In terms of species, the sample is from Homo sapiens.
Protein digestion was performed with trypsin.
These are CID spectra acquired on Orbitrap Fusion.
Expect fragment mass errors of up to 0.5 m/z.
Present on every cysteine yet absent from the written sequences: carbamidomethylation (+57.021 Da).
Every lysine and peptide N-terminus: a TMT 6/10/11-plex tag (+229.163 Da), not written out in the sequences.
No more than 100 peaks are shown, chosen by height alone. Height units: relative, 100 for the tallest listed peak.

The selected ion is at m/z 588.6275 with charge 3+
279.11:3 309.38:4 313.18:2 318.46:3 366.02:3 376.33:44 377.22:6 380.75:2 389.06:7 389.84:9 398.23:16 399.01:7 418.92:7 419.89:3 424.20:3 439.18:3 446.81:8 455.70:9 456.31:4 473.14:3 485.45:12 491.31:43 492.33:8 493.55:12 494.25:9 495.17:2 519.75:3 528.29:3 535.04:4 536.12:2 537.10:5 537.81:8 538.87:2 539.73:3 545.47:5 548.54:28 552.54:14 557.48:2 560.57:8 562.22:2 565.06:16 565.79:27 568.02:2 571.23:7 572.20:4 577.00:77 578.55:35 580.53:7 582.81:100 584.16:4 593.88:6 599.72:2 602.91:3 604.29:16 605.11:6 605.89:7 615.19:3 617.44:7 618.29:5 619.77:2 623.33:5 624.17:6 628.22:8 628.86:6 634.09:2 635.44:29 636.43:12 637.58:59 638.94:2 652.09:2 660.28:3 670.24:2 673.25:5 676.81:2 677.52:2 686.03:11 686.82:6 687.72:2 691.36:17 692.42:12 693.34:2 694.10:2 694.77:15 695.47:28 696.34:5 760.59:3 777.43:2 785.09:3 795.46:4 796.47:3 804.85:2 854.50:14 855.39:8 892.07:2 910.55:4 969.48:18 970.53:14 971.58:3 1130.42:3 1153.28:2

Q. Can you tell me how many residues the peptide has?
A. Its length is 11 residues.

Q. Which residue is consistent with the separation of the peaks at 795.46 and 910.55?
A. That is a gap of 115.09, so it matches aspartate (D) (residue mass 115.03).

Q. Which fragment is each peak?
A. y1 at 376.33 | y3 at 578.55 | y4 at 635.44 | y5 at 795.46 | y5++ at 398.23 | y6 at 910.55 | y6++ at 455.70 | b3 at 604.29 | b4 at 691.36 | b5 at 854.50 | b6 at 969.48 | b6++ at 485.45 | b10++ at 694.77 | y6-H2O++ at 446.81 | b10-H2O++ at 686.03 | y2 or b2 at 491.31 | y9++ or b9++ at 637.58 | prec-H2O+++ at 582.81 | y1 M+1 at 377.22 | b3 M+1 at 605.11 | y4 M+1 at 636.43 | b5 M+1 at 855.39 | b6 M+1 at 970.53

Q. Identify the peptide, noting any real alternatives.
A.
#1 NFLSYDCGSDK (firm)

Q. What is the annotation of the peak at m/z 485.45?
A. The ion b6++ accounts for m/z 485.45: the first 6 residues (NFLSYD), charge 2+.

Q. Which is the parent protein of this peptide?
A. UL16-binding protein 3 (ULBP3, Q9BZM4), residues 61 to 71.

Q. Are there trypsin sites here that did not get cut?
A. Zero missed sites.